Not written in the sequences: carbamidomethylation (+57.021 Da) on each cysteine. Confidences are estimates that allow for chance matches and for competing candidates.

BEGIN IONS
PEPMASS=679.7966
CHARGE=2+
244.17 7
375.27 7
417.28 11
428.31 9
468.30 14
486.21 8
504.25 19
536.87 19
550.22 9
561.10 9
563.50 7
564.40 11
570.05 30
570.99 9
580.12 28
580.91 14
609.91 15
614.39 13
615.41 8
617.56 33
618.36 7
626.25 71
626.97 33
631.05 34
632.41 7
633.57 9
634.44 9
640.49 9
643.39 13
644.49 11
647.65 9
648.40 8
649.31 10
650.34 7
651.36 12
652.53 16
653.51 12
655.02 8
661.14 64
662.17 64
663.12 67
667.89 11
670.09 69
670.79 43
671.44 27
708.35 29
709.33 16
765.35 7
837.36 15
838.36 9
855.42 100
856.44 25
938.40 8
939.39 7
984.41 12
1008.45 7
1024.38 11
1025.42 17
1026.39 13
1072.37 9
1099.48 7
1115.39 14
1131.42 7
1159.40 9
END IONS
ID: MGADEPDGDVQPK
Confidence: 99%
Alternative assignments: nothing close
Theoretical neutral mass: 1357.5820 Da; Precursor mass error: -2.5 ppm; Share of listed intensity explained: 25%; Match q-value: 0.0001; Neutral mass: 1357.579 Da; Order not shown by the fragments: G2-A3, P6-D7, G8-Q11, P12-K13
Interpreted peaks: y2 at 244.17, y6 at 643.39, y8 at 855.42, y8^2 at 428.31, y9 at 984.41, y10 at 1099.48, y10^2 at 550.22, y12^2 at 614.39, b4 at 375.27, b5 at 504.25, b11 at 1115.39, y8-H2O at 837.36, b5-H2O at 486.21, prec-H2O^2 at 670.79, y8-H2O 13C at 838.36, y8 13C at 856.44

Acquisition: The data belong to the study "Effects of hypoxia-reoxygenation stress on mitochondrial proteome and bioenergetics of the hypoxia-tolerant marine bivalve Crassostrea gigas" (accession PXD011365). Sample species: Magallana gigas. Recorded for this sample: material: gill mitochondria; extract: phosphoprotein-enriched mitochondrial proteins. The proteins underwent trypsin digestion. Fragment tolerance: 0.5 m/z.